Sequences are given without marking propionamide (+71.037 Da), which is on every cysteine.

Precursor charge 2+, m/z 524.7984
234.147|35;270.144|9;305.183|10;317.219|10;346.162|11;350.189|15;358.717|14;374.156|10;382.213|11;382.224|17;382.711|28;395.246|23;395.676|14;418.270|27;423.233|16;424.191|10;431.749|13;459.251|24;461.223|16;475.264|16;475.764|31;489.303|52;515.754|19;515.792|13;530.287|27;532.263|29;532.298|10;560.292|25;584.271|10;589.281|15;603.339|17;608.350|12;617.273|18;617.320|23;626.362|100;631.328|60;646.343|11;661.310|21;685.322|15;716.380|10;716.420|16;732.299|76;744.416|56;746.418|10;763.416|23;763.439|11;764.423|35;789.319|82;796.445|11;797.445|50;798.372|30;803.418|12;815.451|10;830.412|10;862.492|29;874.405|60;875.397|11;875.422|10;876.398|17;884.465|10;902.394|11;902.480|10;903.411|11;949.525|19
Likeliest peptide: VSVHHALASK (secure, 99%)
Elemental formula: C46H77N15O13
Precursor error: -0.3 ppm
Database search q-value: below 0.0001
Organism: Homo sapiens
Observed mass: 1047.582 Da
Cleavage: one end was not made by the enzyme
Order not fixed by the main ion series: none
Assignments: y6 626.362, b6 631.328, b7 744.416, y5 489.303, b8-H2O 797.445, y2 234.147, y8 862.492, y4 418.270, b5 560.292, y7 763.416, y9 949.525, a6 603.339, internal SVHH 461.223, y9^2 475.264, a7 716.420, b4 423.233, y8^2 431.749, precursor-H2O^2 515.792, y6-H2O 608.350, y7^2 382.213, internal HHA 346.162, b8 815.451, y3 305.183, b9-H2O 884.465, a5 532.298, b9 902.480

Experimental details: This one is from Homo sapiens. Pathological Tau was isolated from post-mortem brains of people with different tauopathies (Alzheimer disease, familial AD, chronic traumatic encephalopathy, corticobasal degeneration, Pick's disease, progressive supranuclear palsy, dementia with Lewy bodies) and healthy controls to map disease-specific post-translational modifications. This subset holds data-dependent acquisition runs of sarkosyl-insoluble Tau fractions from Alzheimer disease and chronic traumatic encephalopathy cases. Conditions of this sample: material: cerebral cortex; clinical group: chronic traumatic encephalopathy; extract: sarkosyl-insoluble fraction. Enzyme used for proteolysis: trypsin. Run on timsTOF Pro.